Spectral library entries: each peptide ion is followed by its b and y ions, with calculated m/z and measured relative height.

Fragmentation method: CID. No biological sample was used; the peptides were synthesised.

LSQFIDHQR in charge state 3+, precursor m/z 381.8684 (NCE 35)
152.092,1 y2²⁺; 175.119,3 y1; 201.123,29 b2; 220.622,7 y3²⁺
278.135,5 y4²⁺; 303.178,7 y2; 329.182,3 b3; 408.212,46 y6²⁺
421.214,1 b7²⁺; 440.236,4 y3; 472.241,100 y7²⁺; 476.250,3 b4
485.243,2 b8²⁺; 555.263,5 y4; 589.334,1 b5; 668.347,2 y5
704.361,1 b6; 815.416,2 y6; 841.420,1 b7

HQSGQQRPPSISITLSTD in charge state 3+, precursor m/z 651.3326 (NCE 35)
235.092,5 y2; 266.125,1 b2; 322.124,9 y3; 353.157,1 b3
410.178,1 b4; 411.702,3 b7²⁺; 435.209,5 y4; 460.228,1 b8²⁺
508.755,1 b9²⁺; 536.256,10 y5; 552.271,2 b10²⁺; 608.813,10 b11²⁺
643.851,1 y12²⁺; 666.295,1 b6; 708.871,29 b13²⁺; 736.372,5 y7
759.395,24 b14²⁺; 771.910,1 y14²⁺; 815.937,100 b15²⁺; 822.397,1 b7
843.936,1 y16²⁺; 849.456,1 y8; 859.453,61 b16²⁺; 936.488,1 y9
1033.541,1 y10; 1130.594,1 y11

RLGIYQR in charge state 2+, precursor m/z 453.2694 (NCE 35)
175.119,60 y1; 270.192,8 b2; 290.166,1 y4²⁺; 302.184,1 b5²⁺
303.178,5 y2; 327.214,5 b3; 366.214,2 b6²⁺; 375.219,3 y6²⁺
440.298,66 b4; 466.241,9 y3; 579.325,4 y4; 603.361,77 b5
636.346,55 y5; 731.420,100 b6; 749.430,92 y6

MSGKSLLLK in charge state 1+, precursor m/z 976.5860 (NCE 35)
276.101,1 b3; 373.281,1 y3; 404.196,3 b4; 486.365,4 y4
491.228,3 b5; 573.397,11 y5; 604.312,15 b6; 701.492,3 y6
717.396,56 b7; 758.513,7 y7; 830.480,100 b8; 845.545,2 y8

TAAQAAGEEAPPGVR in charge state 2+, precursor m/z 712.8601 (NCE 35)
244.129,1 b3; 274.187,1 y2; 331.209,1 y3; 363.201,1 y7²⁺
372.188,1 b4; 428.262,4 y4; 443.225,3 b5; 456.233,1 y9²⁺
491.751,1 y10²⁺; 514.262,5 b6; 525.314,100 y5; 527.270,1 y11²⁺
571.283,1 b7; 591.299,3 y12²⁺; 596.352,13 y6; 626.818,5 y13²⁺
662.336,1 y14²⁺; 700.326,5 b8; 725.394,7 y7; 829.369,8 b9
854.437,4 y8; 900.406,60 b10; 911.458,19 y9; 982.495,10 y10
997.458,3 b11; 1053.532,5 y11; 1094.511,1 b12; 1151.533,1 b13
1181.591,1 y12; 1250.601,3 b14; 1252.628,1 y13

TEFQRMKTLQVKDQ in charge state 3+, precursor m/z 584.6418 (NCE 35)
231.098,17 b2; 245.137,3 y4²⁺; 262.103,7 y2; 309.166,2 y5²⁺
331.666,1 b5²⁺; 365.708,2 y6²⁺; 378.166,3 b3; 390.198,10 y3
397.187,2 b6²⁺; 416.232,3 y7²⁺; 461.234,11 b7²⁺; 489.267,22 y4
506.225,2 b4; 511.758,16 b8²⁺; 545.800,7 y9²⁺; 568.300,13 b9²⁺
617.325,16 y5; 623.850,7 y10²⁺; 632.329,6 b10²⁺; 662.326,6 b5
681.864,13 b11²⁺; 687.880,16 y11²⁺; 730.409,20 y6; 745.911,35 b12²⁺
761.414,100 y12²⁺; 793.366,10 b6; 803.424,19 b13²⁺; 825.935,6 y13²⁺
831.457,19 y7; 921.461,20 b7; 959.552,1 y8; 1022.509,2 b8
1090.593,1 y9; 1135.593,1 b9; 1246.694,1 y10; 1263.651,1 b10
1362.720,1 b11

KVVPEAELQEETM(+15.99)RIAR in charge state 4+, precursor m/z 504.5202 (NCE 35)
164.123,1 b3²⁺; 172.452,1 y4³⁺; 175.119,4 y1; 180.124,1 y3²⁺
212.650,1 b4²⁺; 221.464,1 y5³⁺; 228.171,2 b2; 246.156,2 y2
255.146,1 y6³⁺; 258.174,2 y4²⁺; 277.171,3 b5²⁺; 312.689,5 b6²⁺
327.239,43 b3; 331.692,3 y5²⁺; 341.175,2 y8³⁺; 359.240,2 y3
377.211,10 b7²⁺; 382.216,10 y6²⁺; 383.861,20 y9³⁺; 421.556,61 y10³⁺
424.292,6 b4; 433.753,35 b8²⁺; 446.737,35 y7²⁺; 488.249,23 y12³⁺
497.782,4 b9²⁺; 511.258,63 y8²⁺; 515.341,3 y4; 531.263,2 y13³⁺
553.334,22 b5; 562.303,17 b10²⁺; 575.288,100 y9²⁺; 596.637,4 y15³⁺
614.321,11 b16³⁺; 624.372,19 b6; 626.825,7 b11²⁺; 629.660,12 y16³⁺
631.830,68 y10²⁺; 662.377,2 y5; 677.348,2 b12²⁺; 696.351,21 y11²⁺
731.870,13 y12²⁺; 750.866,1 b13²⁺; 753.414,52 b7; 763.424,1 y6
796.391,1 y13²⁺; 866.498,5 b8; 885.459,1 b15²⁺; 892.467,1 y7
894.451,1 y15²⁺; 994.557,1 b9; 1123.599,1 b10

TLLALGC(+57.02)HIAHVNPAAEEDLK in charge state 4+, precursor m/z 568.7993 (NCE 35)
188.116,1 y3²⁺; 215.139,5 b2; 260.197,1 y2; 317.158,1 y5²⁺
328.223,1 b3; 352.677,1 y6²⁺; 375.224,1 y3; 388.195,1 y7²⁺
396.550,1 b11³⁺; 399.260,1 b4; 408.207,1 y11³⁺; 429.573,1 b12³⁺
433.731,1 b8²⁺; 436.722,1 y8²⁺; 467.587,2 b13³⁺; 493.743,1 y9²⁺
499.938,3 b14³⁺; 504.266,1 y4; 512.344,2 b5; 515.267,1 y14³⁺
523.617,3 b15³⁺; 525.792,1 b10²⁺; 543.277,2 y10²⁺; 547.296,2 b16³⁺
569.366,1 b6; 587.618,2 y16³⁺; 590.310,1 b17³⁺; 594.321,1 b11²⁺
625.312,4 y17³⁺; 633.309,1 y5; 633.324,1 b18³⁺; 647.325,1 y12²⁺
648.991,13 y18³⁺; 671.667,1 b19³⁺; 686.686,100 y19³⁺; 700.877,6 b13²⁺
703.867,1 y13²⁺; 704.346,5 y6; 709.362,1 b20³⁺; 724.381,2 y20³⁺
729.396,1 b7; 749.403,1 b14²⁺; 772.397,1 y14²⁺; 775.383,1 y7
784.922,1 b15²⁺; 820.440,1 b16²⁺; 852.412,1 y15²⁺; 872.436,1 y8
880.923,1 y16²⁺; 884.962,1 b17²⁺; 937.465,1 y17²⁺; 949.483,1 b18²⁺
986.479,1 y9; 1006.997,1 b19²⁺; 1050.576,1 b10; 1293.643,1 y12

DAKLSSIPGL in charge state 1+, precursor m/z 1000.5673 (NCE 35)
286.176,1 y3; 315.166,1 b3; 399.260,1 y4; 428.250,5 b4
486.292,1 y5; 515.282,5 b5; 573.324,1 y6; 602.314,7 b6
686.408,1 y7; 715.398,100 b7; 812.451,2 b8; 814.503,3 y8
869.473,33 b9; 885.540,8 y9

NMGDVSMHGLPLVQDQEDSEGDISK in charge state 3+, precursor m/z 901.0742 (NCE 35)
347.229,2 y3; 368.180,1 y7²⁺; 418.139,2 b4; 462.256,3 y4
465.184,1 b9²⁺; 490.214,1 y9²⁺; 517.208,1 b5; 519.277,6 y5
521.726,3 b10²⁺; 554.244,4 y10²⁺; 570.252,2 b11²⁺; 604.240,1 b6
611.757,1 y11²⁺; 626.794,7 b12²⁺; 648.320,6 y6; 675.786,31 y12²⁺
676.328,31 b13²⁺; 725.321,10 y13²⁺; 735.280,8 b7; 735.352,8 y7
740.358,11 b14²⁺; 781.863,1 y14²⁺; 797.871,8 b15²⁺; 830.389,100 y15²⁺
850.379,18 y8; 861.901,15 b16²⁺; 915.442,2 y17²⁺; 926.422,14 b17²⁺
979.421,12 y9; 983.935,11 b18²⁺; 983.971,11 y18²⁺; 1042.444,62 b10
1091.973,3 b20²⁺; 1093.008,11 y20²⁺; 1107.480,9 y10; 1139.497,1 b11
1142.542,12 y21²⁺; 1177.997,15 b22²⁺; 1200.055,3 y22²⁺; 1222.507,22 y11
1252.581,13 b12; 1278.055,7 b24²⁺; 1294.086,2 y24²⁺; 1350.566,17 y12
1351.650,15 b13; 1449.634,3 y13; 1479.708,3 b14; 1562.718,1 y14
1594.735,1 b15; 1659.771,3 y15; 1722.794,1 b16